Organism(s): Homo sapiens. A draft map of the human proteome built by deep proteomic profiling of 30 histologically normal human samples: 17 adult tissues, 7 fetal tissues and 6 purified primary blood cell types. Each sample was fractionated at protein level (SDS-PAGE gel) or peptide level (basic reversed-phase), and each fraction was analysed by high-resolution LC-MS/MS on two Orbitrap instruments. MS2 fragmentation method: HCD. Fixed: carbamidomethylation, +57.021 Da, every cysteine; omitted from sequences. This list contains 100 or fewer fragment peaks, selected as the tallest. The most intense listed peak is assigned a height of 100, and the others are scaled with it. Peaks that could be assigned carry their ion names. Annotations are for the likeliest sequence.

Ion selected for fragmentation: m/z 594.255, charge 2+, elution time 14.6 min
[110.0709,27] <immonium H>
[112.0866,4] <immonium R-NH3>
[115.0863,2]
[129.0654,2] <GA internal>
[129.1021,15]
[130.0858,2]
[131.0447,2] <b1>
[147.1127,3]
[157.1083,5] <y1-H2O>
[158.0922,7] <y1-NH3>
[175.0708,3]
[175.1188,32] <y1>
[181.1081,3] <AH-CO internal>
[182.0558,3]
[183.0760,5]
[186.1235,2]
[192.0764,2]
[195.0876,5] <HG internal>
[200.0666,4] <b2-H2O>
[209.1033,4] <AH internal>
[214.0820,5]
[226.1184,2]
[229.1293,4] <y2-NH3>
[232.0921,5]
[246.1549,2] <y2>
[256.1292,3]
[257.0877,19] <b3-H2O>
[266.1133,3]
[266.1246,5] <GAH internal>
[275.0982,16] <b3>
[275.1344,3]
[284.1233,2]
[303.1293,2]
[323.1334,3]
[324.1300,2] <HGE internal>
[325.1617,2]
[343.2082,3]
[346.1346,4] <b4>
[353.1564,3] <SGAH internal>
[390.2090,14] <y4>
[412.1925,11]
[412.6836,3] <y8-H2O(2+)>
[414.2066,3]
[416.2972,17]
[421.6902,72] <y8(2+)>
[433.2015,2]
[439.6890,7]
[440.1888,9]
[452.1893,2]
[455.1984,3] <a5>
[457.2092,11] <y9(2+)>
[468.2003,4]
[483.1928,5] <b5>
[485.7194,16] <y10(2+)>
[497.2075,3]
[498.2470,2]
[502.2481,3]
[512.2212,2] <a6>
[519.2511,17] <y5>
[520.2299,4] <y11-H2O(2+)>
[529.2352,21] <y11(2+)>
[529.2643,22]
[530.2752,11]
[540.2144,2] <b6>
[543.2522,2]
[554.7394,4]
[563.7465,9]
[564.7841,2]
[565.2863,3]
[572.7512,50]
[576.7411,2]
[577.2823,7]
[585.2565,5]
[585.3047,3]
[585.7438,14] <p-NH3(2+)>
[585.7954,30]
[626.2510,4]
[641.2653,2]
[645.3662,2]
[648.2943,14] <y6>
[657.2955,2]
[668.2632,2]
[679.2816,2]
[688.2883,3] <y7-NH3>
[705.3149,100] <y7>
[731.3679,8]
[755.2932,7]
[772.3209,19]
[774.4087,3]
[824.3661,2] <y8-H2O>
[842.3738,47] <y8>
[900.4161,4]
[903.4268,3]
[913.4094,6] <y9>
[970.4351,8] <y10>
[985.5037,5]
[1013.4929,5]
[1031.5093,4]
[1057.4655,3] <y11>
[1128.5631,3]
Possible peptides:
* (carb)-SSGAHGEEGSAR (very strong)
Mods: carbamylation on the N-terminus
Molecular formula: C44H70N18O21
Monoisotopic mass: 1186.4963 Da
Explained intensity: 59%
Cleavages seen: 10 of 11
Protein match: Cytochrome c oxidase subunit 6A1, mitochondrial (COX6A1, P12074)
Protein positions: 25-36
Taxon: Homo sapiens